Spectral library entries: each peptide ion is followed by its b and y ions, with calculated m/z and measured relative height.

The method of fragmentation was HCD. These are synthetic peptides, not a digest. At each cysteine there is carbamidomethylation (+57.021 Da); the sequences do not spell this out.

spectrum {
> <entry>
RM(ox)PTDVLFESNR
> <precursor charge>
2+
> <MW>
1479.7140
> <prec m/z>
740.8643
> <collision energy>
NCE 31
m/z  Abund  Annotation
175.1190  0.338  y1
304.1438  0.057  b2
376.1939  0.367  y3
553.2710  0.679  b9²⁺
589.2960  0.042  y10²⁺
617.2712  0.326  b5
716.3396  0.053  b6
829.4236  0.140  b7
864.4574  1.000  y7
976.4921  0.049  b8
979.4843  0.121  y8
1105.5347  0.112  b9
1177.5848  0.380  y10
1324.6201  0.049  y11
}

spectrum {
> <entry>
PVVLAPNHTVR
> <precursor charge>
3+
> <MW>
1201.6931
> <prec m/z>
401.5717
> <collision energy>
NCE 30
m/z  Abund  Annotation
175.1190  0.417  y1
197.1284  0.506  b2
256.6506  0.064  y4²⁺
296.1969  0.151  b3
362.1985  1.000  y6²⁺
375.2350  0.163  y3
397.7170  0.528  y7²⁺
454.2591  0.275  y8²⁺
503.7932  0.346  y9²⁺
512.2939  0.248  y4
626.3369  0.131  y5
723.3896  0.720  y6
794.4268  0.388  y7
907.5108  0.139  y8
}

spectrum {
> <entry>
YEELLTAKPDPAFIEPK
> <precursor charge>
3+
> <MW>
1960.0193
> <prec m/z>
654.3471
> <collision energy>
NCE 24
m/z  Abund  Annotation
147.1128  0.086  y1
187.1077  0.034  y3²⁺
244.1656  0.273  y2
293.1132  0.575  b2
401.2289  0.057  y7²⁺
422.1558  0.262  b3
507.2687  0.081  y9²⁺
535.2399  0.120  b4
571.3162  0.098  y10²⁺
606.8348  0.098  y11²⁺
648.3239  0.205  b5
657.3586  0.467  y12²⁺
713.9006  0.515  y13²⁺
770.4427  0.340  y14²⁺
801.4505  0.200  y7
834.9640  1.000  y15²⁺
899.4853  0.192  y16²⁺
1013.5302  0.191  y9
}

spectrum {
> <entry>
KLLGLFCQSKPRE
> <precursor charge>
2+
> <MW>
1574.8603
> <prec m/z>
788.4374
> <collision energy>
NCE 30
m/z  Abund  Annotation
148.0604  0.117  y1
242.1863  0.191  b2
304.1616  0.045  y2
355.2704  0.284  b3
401.2143  0.766  y3
412.2918  0.109  b4
452.7189  0.030  y7²⁺
525.3759  0.278  b5
526.2531  0.096  y8²⁺
529.3093  0.131  y4
582.7952  0.110  y9²⁺
611.3058  0.273  y10²⁺
616.3413  0.249  y5
667.8479  1.000  y11²⁺
672.4443  0.123  b6
714.9108  0.235  b12²⁺
724.3900  0.535  y12²⁺
744.3999  0.209  y6
832.4750  0.041  b7
904.4305  0.524  y7
960.5335  0.077  b8
1047.5656  0.064  b9
1051.4989  0.761  y8
1164.5830  0.228  y9
1175.6605  0.169  b10
1221.6045  0.870  y10
1334.6885  0.509  y11
1447.7726  0.118  y12
}

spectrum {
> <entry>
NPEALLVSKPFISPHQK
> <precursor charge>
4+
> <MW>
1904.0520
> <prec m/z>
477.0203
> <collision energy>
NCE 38
m/z  Abund  Annotation
147.1128  0.816  y1
212.1030  0.234  b2
255.1452  0.148  y4²⁺
275.1714  0.305  y2
318.5116  0.113  y8³⁺
341.1456  0.111  b3
412.1827  0.179  b4
412.2303  0.332  y3
476.7767  0.285  b9²⁺
477.2638  1.000  y8²⁺
509.2831  0.488  y4
596.3151  0.426  y5
709.3992  0.227  y6
856.4676  0.388  y7
953.5203  0.736  y8
}

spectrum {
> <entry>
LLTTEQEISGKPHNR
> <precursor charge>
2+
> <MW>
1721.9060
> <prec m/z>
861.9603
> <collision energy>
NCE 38
m/z  Abund  Annotation
175.1190  0.123  y1
227.1754  0.184  b2
328.2231  0.088  b3
523.2736  1.000  y4
708.3900  0.254  y6
795.4220  0.620  y7
908.5061  0.293  y8
1037.5487  0.244  y9
1165.6073  0.185  y10
1294.6498  0.265  y11
1395.6975  0.148  y12
1496.7452  0.099  y13
}

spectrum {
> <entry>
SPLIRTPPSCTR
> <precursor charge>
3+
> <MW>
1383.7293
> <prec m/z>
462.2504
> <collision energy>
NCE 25
m/z  Abund  Annotation
175.1190  0.007  y1
185.0921  0.148  b2
276.1666  0.004  y2
284.1843  0.024  b5²⁺
298.1761  0.059  b3
310.6447  0.006  y5²⁺
334.7081  0.052  b6²⁺
359.1711  0.132  y6²⁺
383.2345  0.030  b7²⁺
409.6949  0.005  y7²⁺
411.2602  0.004  b4
431.7609  0.014  b8²⁺
436.1973  0.021  y3
487.7455  0.123  y8²⁺
523.2293  0.067  y4
544.2875  0.517  y9²⁺
567.3613  0.005  b5
600.8295  1.000  y10²⁺
605.8161  0.005  b11²⁺
620.2820  0.186  y5
649.3559  0.168  y11²⁺
668.4090  0.075  b6
717.3348  0.051  y6
818.3825  0.021  y7
}

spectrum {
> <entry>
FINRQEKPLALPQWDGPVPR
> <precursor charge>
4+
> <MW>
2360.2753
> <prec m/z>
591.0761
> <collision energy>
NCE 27
m/z  Abund  Annotation
234.6501  0.052  y4²⁺
261.1598  0.049  b2
263.1608  0.075  y5²⁺
272.1717  0.147  y2
468.2929  0.260  y4
525.3143  0.706  y5
526.2696  0.072  y9²⁺
531.3038  0.033  b4
563.8220  0.052  b9²⁺
599.3406  0.164  b10²⁺
632.0038  0.050  b16³⁺
640.3413  0.558  y6
655.8826  1.000  b11²⁺
768.4383  0.781  b13²⁺
788.4050  0.151  b6
826.4206  0.334  y7
916.4999  0.066  b7
918.9914  0.045  b15²⁺
947.5021  0.058  b16²⁺
954.4792  0.055  y8
1310.7579  0.038  b11
}

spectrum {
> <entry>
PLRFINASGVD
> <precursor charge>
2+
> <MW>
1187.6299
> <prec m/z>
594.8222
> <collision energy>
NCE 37
m/z  Abund  Annotation
134.0448  0.103  y1
211.1441  0.024  b2
233.1132  0.159  y2
290.1347  0.014  y3
314.2025  0.027  b5²⁺
367.2452  0.118  b3
371.2239  0.244  b6²⁺
377.1667  0.017  y4
406.7425  0.090  b7²⁺
450.2585  0.030  b8²⁺
478.7693  0.056  b9²⁺
514.3137  0.107  b4
627.3977  0.119  b5
741.4406  0.246  b6
812.4777  0.146  b7
899.5098  0.130  b8
956.5312  1.000  b9
978.5003  0.027  y9
1055.5996  0.012  b10
1091.5844  0.012  y10
}

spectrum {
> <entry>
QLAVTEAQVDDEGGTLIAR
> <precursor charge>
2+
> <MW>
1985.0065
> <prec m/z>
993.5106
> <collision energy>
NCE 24
m/z  Abund  Annotation
175.1190  0.214  y1
242.1499  0.545  b2
246.1561  0.470  y2
313.1870  0.717  b3
359.2401  0.163  y3
412.2554  0.563  b4
573.3719  0.152  y5
642.3457  0.193  b6
687.4148  0.202  y7
713.3828  0.233  b7
787.8865  0.136  y15²⁺
816.4574  0.301  y8
841.4414  0.200  b8
931.4843  0.281  y9
940.5098  0.258  b9
1046.5112  1.000  y10
1145.5797  0.690  y11
1273.6383  0.598  y12
1344.6754  0.739  y13
1473.7180  0.398  y14
1574.7656  0.796  y15
1673.8341  0.168  y16
1744.8712  0.132  y17
}

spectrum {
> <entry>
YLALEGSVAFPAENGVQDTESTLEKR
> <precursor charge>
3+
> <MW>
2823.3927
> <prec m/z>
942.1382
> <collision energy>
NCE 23
m/z  Abund  Annotation
175.1190  0.053  y1
277.1547  0.316  b2
303.2139  0.041  y2
348.1918  0.410  b3
461.2758  0.104  b4
590.3184  0.201  b5
647.3399  0.062  b6
734.3719  0.047  b7
833.4404  0.097  b8
887.4343  0.768  y16²⁺
904.4775  0.099  b9
960.9685  0.441  y17²⁺
996.4871  1.000  y18²⁺
1046.0212  0.262  y19²⁺
1051.5459  0.057  b10
1089.5374  0.229  y20²⁺
1118.0480  0.781  y21²⁺
1182.5693  0.540  y22²⁺
1239.1113  0.268  y23²⁺
1274.6299  0.319  y24²⁺
}

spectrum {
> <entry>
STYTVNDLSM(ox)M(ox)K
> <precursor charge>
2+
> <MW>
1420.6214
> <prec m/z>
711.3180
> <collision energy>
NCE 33
m/z  Abund  Annotation
147.1128  0.088  y1
189.0870  0.502  b2
294.1482  0.322  y2
352.1503  0.140  b3
441.1836  0.244  y3
453.1980  0.317  b4
528.2156  0.655  y4
552.2664  0.028  b5
641.2997  0.399  y5
756.3267  0.312  y6
870.3696  1.000  y7
969.4380  0.538  y8
1070.4857  0.416  y9
1233.5490  0.113  y10
}

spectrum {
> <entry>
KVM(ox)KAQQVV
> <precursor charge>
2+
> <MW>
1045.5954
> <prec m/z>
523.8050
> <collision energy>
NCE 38
m/z  Abund  Annotation
118.0863  0.519  y1
217.1547  0.388  y2
228.1707  0.249  b2
351.7020  0.558  b6²⁺
375.2061  1.000  b3
415.7313  0.120  b7²⁺
465.2655  0.106  b8²⁺
503.3010  0.335  b4
574.3381  0.127  b5
672.4039  0.176  y6
702.3967  0.637  b6
819.4393  0.143  y7
830.4553  0.252  b7
}